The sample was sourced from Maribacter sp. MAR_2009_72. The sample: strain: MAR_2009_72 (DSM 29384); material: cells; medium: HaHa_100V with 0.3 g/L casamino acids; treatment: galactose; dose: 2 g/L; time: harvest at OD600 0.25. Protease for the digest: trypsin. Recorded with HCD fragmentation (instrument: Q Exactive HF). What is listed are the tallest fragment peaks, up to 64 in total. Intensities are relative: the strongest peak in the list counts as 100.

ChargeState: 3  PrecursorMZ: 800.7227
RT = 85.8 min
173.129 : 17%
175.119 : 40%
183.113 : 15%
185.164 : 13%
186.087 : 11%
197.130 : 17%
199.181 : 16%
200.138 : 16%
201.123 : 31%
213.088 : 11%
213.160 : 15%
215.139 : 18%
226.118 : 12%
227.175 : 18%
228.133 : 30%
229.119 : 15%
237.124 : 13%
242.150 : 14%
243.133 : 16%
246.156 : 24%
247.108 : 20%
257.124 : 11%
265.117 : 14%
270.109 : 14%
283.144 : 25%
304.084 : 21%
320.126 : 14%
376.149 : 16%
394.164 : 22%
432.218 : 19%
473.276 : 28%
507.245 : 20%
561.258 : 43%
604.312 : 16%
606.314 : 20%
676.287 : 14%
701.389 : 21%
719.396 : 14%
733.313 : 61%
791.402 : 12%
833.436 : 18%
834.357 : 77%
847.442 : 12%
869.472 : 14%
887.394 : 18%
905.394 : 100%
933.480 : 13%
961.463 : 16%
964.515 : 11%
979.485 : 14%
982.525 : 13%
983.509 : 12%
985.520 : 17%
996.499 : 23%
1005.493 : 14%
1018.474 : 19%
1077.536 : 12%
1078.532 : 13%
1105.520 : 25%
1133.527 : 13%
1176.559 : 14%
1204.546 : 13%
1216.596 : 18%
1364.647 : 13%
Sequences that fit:
- YTEIVLNYVEASIATGDEGEAR: very high, 99%
Formula: C104H162N26O39 | Monoisotopic mass: 2399.1492 Da | Cleavages seen: 18 of 21 | Order not fixed by the main ion series: Y1-T2, V9-E10, G19-E20
Annotation: int SI-CO 173.13 | y1 175.12 | int SI-H2O 183.11 | int IV-CO 185.16 | int LN-CO 200.14 | int SI 201.12 | int IV 213.16 | int EI-CO 215.14 | int LN 228.13 | int VE 229.12 | a2 237.12 | int EI 243.13 | y2 246.16 | b2-H2O 247.11 | b2 265.12 | b3-H2O 376.15 | b3 394.16 | y4 432.22 | b4 507.25 | y5 561.26 | b5 606.31 | y6 676.29 | b6-H2O 701.39 | b6 719.40 | y7 733.31 | b7 833.44 | y8 834.36 | y9-H2O 887.39 | y9 905.39 | b8-NH3 979.49 | b8 996.50 | y10 1018.47 | b9-NH3 1078.53 | y11 1105.52 | y12 1176.56